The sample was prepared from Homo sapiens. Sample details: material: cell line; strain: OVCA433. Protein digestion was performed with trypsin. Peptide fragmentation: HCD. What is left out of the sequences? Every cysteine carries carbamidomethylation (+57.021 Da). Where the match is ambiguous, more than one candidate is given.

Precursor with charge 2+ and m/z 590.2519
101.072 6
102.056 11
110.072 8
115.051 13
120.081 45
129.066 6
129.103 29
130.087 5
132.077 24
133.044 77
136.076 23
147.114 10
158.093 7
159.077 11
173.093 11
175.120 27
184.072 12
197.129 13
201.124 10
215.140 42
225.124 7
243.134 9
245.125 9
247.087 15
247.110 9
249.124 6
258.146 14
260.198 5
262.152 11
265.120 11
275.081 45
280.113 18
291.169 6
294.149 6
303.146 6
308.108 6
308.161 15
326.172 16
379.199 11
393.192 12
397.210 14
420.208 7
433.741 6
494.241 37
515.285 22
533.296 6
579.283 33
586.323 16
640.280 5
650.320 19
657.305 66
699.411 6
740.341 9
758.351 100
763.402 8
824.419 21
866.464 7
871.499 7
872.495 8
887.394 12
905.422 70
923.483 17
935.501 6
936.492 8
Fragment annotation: 758.351 y6, 133.044 immonium C(cam), 905.422 y7, 657.305 y5, 275.081 b3, 120.081 immonium F, 494.241 y4, 175.120 y1, 136.076 immonium Y, 280.113 internal-CF-28, 247.087 a3, 115.051 b2, 393.192 y3, 262.152 y2, 265.120 internal-TY, 247.110 internal-TY-18, 245.125 y2-17, 740.341 y6-18, 158.093 y1-17, 249.124 internal-FT, 308.108 internal-CF, 640.280 y5-17
Putative peptide: GGCFTYTMSR 99%
Modified residues: only the fixed ones | Formula: C49H74N14O16S2 | Error: +3.7 ppm | Bonds covered: 8 of 9 | Protein: Antigen peptide transporter 2 (TAP2, Q03519) | Position in protein: 211-220 | Residues the ladder does not order: none